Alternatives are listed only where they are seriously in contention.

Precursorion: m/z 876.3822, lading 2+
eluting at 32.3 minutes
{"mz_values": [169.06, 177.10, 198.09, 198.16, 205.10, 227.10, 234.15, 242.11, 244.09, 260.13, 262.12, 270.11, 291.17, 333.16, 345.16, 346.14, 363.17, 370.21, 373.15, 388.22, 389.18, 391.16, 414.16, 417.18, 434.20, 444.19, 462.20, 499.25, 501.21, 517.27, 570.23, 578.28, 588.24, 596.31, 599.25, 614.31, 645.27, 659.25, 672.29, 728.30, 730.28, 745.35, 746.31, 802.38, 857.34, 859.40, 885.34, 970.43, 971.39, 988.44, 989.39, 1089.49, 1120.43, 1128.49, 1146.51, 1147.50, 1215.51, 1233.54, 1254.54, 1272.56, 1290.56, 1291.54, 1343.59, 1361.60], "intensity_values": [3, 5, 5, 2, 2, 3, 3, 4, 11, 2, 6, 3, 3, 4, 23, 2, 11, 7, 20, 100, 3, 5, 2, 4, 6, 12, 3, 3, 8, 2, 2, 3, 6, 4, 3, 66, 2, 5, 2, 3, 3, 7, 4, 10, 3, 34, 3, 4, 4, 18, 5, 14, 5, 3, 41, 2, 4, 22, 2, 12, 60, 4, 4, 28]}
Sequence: EGGFAGSGTEGGMPEPGSK
Est. probability: 99%
Mods: none
Calculated mass: 1750.7468 Da
Error: +1.7 ppm
Backbone bonds with an ion: 15 of 18
Precursor neutral mass: 1750.750 Da
Order not fixed by the main ion series: E1-G3, S18-K19
Marked peaks: 169.06 (b2-H2O), 177.10 (internal-GF-CO), 205.10 (internal-GF), 227.10 (internal-PE), 234.15 (y2), 242.11 (internal-PGS), 244.09 (b3), 262.12 (internal-GGF), 291.17 (y3), 333.16 (internal-GGFA), 363.17 (a4), 370.21 (y4-H2O), 373.15 (b4-H2O), 388.22 (y4), 391.16 (b4), 434.20 (a5), 444.19 (b5-H2O), 462.20 (b5), 499.25 (y5-H2O), 501.21 (b6-H2O), 517.27 (y5), 588.24 (b7-H2O), 596.31 (y6-H2O), 614.31 (y6), 645.27 (b8-H2O), 672.29 (y15-H2O++), 745.35 (y7), 746.31 (b9-H2O), 802.38 (y8), 859.40 (y9), 970.43 (y10-H2O), 988.44 (y10), 989.39 (b12-H2O), 1089.49 (y11), 1120.43 (b13-H2O), 1128.49 (y12-H2O), 1146.51 (y12), 1233.54 (y13), 1272.56 (y14-H2O), 1290.56 (y14), 1343.59 (y15-H2O), 1361.60 (y15)

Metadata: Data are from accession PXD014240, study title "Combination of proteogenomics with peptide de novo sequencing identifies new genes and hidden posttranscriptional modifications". The sample was obtained from Sordaria macrospora. Conditions of this sample: strain: R19027 (wild type); genotype: wild type; genome: PRJNA391581; material: mycelium; time: 7 days; medium: BMM liquid medium; method: trypsin digestion, pH 8. Digestion was done with trypsin.